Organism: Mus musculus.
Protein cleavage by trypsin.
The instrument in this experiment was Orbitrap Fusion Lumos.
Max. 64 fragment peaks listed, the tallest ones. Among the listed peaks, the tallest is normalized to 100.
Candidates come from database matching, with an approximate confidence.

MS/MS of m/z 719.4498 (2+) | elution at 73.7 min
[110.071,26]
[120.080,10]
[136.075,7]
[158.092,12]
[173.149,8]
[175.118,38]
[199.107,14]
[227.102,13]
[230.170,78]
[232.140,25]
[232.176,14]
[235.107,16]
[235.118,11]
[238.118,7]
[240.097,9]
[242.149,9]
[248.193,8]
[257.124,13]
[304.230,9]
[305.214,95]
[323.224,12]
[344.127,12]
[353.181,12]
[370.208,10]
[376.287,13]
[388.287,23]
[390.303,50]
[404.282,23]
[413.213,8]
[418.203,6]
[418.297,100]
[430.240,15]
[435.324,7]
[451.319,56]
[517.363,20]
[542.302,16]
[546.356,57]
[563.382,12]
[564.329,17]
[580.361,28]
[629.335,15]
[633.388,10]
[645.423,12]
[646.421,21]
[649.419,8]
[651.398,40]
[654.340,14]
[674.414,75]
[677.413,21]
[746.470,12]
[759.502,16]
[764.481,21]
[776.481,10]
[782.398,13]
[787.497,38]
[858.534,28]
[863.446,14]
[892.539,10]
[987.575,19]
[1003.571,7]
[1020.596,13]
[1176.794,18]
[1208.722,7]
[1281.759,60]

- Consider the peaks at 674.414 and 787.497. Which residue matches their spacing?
  The spacing of 113.083 matches leucine or isoleucine (L/I), whose residue mass is 113.084.

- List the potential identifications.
  (tmtpro)-LQQLAEK(tmtpro)
Conf.: almost certain

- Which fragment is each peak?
  451.319 = y1 | 580.361 = y2 | 651.398 = y3 | 764.481 = y4 | 892.539 = y5 | 1020.596 = y6 | 418.297 = b1 | 546.356 = b2 | 674.414 = b3 | 787.497 = b4 | 858.534 = b5 | 987.575 = b6 | 633.388 = y3-18 | 746.470 = y4-18 | 1003.571 = y6-17 | 390.303 = a1 | 646.421 = a3 | 759.502 = a4 | 242.149 = int(QL) | 257.124 = int(QQ) | 370.208 = int(QQL) | 305.214 = whole tag